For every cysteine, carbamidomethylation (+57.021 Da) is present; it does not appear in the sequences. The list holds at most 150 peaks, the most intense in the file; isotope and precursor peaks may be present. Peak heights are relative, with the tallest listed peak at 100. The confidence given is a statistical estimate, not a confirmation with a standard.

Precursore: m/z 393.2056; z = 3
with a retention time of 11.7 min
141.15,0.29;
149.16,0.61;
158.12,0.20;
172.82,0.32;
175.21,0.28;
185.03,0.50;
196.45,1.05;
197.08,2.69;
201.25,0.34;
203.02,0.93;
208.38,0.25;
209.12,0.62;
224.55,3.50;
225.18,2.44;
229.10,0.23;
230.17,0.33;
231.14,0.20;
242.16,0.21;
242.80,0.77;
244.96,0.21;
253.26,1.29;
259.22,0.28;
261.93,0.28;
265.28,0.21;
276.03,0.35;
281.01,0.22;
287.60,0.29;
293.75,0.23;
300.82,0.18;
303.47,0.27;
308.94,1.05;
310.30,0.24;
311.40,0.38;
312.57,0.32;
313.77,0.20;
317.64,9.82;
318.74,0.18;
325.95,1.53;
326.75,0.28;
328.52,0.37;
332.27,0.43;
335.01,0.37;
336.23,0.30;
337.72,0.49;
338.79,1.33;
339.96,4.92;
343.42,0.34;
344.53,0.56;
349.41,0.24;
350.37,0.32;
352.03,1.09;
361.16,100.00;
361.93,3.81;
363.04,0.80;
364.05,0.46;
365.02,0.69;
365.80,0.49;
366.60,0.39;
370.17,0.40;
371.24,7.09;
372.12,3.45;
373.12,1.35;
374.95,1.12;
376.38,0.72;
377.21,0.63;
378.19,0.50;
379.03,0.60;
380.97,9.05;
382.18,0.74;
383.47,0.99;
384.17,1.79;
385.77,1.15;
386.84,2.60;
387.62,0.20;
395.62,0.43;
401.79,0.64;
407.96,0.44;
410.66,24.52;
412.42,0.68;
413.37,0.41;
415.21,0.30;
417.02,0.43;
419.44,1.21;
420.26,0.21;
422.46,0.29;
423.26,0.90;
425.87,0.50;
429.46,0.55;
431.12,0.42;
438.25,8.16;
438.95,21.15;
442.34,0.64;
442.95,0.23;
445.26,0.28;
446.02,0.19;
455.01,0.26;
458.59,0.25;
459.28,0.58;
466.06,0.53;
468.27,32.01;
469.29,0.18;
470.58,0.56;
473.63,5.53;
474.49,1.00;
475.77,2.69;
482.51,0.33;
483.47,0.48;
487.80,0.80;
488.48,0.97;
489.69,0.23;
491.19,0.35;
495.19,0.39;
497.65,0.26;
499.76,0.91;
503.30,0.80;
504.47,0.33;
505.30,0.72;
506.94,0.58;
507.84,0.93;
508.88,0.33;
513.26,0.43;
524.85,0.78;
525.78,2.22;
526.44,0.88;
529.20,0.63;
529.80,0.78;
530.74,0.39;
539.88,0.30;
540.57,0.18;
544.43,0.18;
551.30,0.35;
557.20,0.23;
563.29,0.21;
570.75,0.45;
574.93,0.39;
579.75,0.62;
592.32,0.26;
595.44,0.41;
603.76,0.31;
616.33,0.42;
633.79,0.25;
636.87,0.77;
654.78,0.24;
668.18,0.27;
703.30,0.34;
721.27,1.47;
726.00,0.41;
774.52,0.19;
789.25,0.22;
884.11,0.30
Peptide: ELDVSETKEK (confidence 99%)
Mods: none | Formula: C49H84N12O21 | Mass error: +6.4 ppm | Share of listed intensity explained: 54% | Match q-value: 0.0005 | Order not fixed by the main ion series: E1-L2, E6-K10
Fragment matches:
225.18,b2-H2O+
317.64,y5++
361.16,y6++
410.66,y7++
468.27,y8++

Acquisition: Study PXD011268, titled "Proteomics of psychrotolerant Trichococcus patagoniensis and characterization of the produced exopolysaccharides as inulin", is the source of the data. The sample material stems from Trichococcus patagoniensis. Sample conditions: strain: DSM 18806T; material: cells; treatment: growth at 0 °C; extract: French press lysate, in-gel tryptic digest; fraction: gel slice c. The proteins underwent trypsin digestion. MS instrument: LTQ Orbitrap | fragmentation: CID. Fragment masses are of low resolution, good to about 0.5 m/z.